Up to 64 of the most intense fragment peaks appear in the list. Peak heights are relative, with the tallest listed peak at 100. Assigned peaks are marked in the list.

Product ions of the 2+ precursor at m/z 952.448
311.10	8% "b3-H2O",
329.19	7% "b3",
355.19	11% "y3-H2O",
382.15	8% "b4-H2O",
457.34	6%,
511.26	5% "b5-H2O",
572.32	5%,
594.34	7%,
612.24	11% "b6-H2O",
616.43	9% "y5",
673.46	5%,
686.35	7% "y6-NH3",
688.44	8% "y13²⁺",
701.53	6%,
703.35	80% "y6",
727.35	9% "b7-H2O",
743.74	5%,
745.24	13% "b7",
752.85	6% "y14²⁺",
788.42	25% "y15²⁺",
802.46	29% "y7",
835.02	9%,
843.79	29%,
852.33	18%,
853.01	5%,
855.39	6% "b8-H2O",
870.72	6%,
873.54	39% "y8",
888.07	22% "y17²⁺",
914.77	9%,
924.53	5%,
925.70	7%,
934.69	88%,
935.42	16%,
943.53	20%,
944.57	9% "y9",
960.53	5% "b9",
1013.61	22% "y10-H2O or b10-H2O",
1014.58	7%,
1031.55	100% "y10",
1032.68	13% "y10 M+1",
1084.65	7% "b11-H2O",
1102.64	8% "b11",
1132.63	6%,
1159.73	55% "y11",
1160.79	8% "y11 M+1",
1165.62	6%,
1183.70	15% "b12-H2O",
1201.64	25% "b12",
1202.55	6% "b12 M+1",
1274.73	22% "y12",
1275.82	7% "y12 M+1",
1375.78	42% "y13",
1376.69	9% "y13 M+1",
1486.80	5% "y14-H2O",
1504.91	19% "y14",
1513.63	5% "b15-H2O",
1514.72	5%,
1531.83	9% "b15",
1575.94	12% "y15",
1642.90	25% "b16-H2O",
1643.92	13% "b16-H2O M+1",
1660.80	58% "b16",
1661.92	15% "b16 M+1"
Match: EAQAETDKSAAVSNEEPK
Chance of being right: 99%
Mods: none | Formula: C77H126N22O34 | Theoretical neutral mass: 1902.8807 Da | Explained intensity: 75% | Backbone bonds with an ion: 14 of 17 | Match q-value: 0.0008 | Order taken from the database: A2-Q3, N14-E15, P17-K18

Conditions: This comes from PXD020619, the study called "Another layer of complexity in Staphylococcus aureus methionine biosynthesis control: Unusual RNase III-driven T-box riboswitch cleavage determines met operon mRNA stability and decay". The origin of the sample is Staphylococcus aureus subsp. aureus str. Newman. The sample: strain: Newman; material: cells; medium: chemically defined medium without methionine; treatment: methionine addition after methionine deprivation; dose: 10 mM methionine. Peptides were produced with trypsin as the protease. Fragment m/z values are accurate only to about 0.5.